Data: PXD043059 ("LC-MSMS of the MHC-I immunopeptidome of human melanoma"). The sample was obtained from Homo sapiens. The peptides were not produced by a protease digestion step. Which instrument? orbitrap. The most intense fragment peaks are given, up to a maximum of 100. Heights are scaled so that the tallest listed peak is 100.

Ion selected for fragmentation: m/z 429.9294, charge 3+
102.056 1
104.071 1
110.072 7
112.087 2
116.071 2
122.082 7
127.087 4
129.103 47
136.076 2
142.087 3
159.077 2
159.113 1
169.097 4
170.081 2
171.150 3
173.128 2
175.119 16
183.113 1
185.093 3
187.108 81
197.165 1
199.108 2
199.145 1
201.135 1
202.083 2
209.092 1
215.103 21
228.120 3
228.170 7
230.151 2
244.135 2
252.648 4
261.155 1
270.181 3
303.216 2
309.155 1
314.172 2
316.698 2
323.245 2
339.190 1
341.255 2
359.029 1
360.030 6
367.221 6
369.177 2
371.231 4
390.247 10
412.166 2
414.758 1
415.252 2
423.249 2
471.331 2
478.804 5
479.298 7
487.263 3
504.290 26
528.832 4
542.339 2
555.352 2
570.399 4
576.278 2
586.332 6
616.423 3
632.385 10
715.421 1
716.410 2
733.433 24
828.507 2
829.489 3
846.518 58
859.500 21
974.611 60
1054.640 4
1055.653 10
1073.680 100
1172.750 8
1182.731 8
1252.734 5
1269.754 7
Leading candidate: DVVKLTKNSKR
Reliability: secure
Mods: none | Formula: C55H102N18O17 | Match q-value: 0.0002 | Source protein: Ras-related protein Rab-35 (RAB35, Q15286) | Organism: Homo sapiens
Matched peaks:
175.119: y1
303.216: y2
390.247: y3
504.290: y4
252.648: y4(2+)
632.385: y5
316.698: y5(2+)
733.433: y6
367.221: y6(2+)
846.518: y7
974.611: y8
1073.680: y9
1172.750: y10
215.103: b2
314.172: b3
555.352: b5
487.263: y4-NH3
244.135: y4-NH3(2+)
715.421: y6-H2O
716.410: y6-NH3
828.507: y7-H2O
829.489: y7-NH3
414.758: y7-H2O(2+)
415.252: y7-NH3(2+)
478.804: y8-H2O(2+)
479.298: y8-NH3(2+)
528.832: y9-NH3(2+)
187.108: a2
171.150: internal-VV-CO
199.145: internal-VV
202.083: internal-NS
228.170: internal-VK
230.151: internal-TK
341.255: internal-VKL
471.331: internal-KLTK
112.087: immonium R-NH3